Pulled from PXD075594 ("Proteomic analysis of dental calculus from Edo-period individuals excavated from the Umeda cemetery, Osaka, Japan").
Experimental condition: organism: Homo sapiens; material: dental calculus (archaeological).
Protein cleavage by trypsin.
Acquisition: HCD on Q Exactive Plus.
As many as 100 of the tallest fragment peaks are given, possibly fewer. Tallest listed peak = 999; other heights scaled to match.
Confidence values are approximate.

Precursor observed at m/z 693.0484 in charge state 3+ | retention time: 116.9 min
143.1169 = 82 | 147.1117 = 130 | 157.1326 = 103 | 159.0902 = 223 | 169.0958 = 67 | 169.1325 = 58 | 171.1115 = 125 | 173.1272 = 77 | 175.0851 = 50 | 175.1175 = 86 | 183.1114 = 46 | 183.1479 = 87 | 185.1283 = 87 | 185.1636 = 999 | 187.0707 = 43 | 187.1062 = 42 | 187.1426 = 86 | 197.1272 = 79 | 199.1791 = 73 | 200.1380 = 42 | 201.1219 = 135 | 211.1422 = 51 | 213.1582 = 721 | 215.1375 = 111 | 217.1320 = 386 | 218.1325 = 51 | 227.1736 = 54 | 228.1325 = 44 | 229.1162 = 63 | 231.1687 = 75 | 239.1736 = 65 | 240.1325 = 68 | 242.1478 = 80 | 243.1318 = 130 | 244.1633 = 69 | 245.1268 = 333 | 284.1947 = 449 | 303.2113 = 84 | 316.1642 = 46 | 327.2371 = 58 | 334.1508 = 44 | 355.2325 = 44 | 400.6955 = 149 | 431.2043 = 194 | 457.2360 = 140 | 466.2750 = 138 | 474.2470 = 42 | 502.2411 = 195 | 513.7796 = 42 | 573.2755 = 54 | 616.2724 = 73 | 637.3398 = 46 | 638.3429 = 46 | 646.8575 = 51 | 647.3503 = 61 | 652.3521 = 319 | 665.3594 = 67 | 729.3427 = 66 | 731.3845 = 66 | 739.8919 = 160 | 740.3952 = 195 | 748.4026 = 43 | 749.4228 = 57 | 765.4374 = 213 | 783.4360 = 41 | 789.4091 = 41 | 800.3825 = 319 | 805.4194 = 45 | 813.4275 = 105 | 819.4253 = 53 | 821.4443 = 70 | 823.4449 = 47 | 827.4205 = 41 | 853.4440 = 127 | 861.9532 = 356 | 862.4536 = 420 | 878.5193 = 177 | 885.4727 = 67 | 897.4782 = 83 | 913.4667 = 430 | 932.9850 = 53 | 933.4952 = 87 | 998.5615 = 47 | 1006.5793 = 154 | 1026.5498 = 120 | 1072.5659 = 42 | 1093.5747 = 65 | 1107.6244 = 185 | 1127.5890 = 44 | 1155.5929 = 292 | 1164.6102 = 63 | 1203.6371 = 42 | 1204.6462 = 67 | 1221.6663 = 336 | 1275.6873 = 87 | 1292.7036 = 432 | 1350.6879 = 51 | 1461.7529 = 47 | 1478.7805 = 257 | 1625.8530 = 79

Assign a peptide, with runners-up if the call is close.
1) LVAAPFWANTQLLWYRK (99%)

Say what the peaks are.
185.1636  a2
213.1582  b2
284.1947  b3
1292.7036  y10
862.4536  y13 2+ isotope
217.1320  PF-CO internal
861.9532  y13 2+
1221.6663  y9
245.1268  PF internal
652.3521  y4
1478.7805  y11
159.0902  Imm-W
765.4374  y5
502.2411  APFW internal
740.3952  y11 2+ isotope
431.2043  PFW internal
1107.6244  y8
878.5193  y6
739.8919  y11 2+
1006.5793  y7
457.2360  NTQL internal
466.2750  y3
147.1117  y1
853.4440  y13-NH3 2+
171.1115  VA internal
813.4275  y12 2+
1275.6873  y10-NH3
303.2113  y2
897.4782  y14 2+
143.1169  VA-CO internal
242.1478  QL internal
1625.8530  y12
199.1791  LL-CO internal
240.1325  AAP internal
169.0958  AP internal
1204.6462  y9-NH3
731.3845  y11-NH3 2+
327.2371  a4
227.1736  LL internal
932.9850  y15 2+
646.8575  y10 2+
1461.7529  y11-NH3
316.1642  APF internal
638.3429  y10-NH3 2+
334.1508  FW internal
355.2325  b4
748.4026  y5-NH3

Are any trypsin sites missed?
Number missed: 1, directly after R16.